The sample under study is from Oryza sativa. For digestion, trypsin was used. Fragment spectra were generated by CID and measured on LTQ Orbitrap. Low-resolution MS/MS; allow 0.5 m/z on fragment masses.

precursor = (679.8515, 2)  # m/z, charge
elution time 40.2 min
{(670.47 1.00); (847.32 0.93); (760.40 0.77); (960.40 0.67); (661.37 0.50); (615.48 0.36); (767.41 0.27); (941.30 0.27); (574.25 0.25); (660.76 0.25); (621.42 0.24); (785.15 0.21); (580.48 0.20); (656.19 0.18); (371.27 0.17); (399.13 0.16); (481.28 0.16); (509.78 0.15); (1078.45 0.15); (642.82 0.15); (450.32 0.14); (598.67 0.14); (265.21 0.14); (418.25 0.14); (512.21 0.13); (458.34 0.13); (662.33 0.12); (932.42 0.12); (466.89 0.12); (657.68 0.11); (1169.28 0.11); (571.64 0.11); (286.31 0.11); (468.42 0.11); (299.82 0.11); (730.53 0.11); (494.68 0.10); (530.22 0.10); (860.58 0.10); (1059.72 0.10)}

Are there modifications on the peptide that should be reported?
No.

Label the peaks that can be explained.
  670.47 precursor-H2O²⁺
  847.32 y8
  760.40 y7
  960.40 y9
  941.30 b10
  574.25 y5
  621.42 b12²⁺
  656.19 b7
  399.13 b4
  1078.45 b11
  418.25 y3
  512.21 b5
  530.22 y10²⁺

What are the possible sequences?
#1 IGEVISGEGVHYV 0.99

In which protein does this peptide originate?
phosphoribosylformylglycinamidine cyclo-ligase (OsJ_13230, B9F7E5), residues 398 to 410; it is shared, with other genes numbering 1.

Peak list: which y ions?
y3, y5, y7, y8, y9 and y10.

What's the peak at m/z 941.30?
m/z 941.30 = b10; the first 10 residues (IGEVISGEGV), charge 1+.

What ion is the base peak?
At m/z 670.47 the ion is precursor-H2O²⁺, which denotes the whole peptide after loss of water.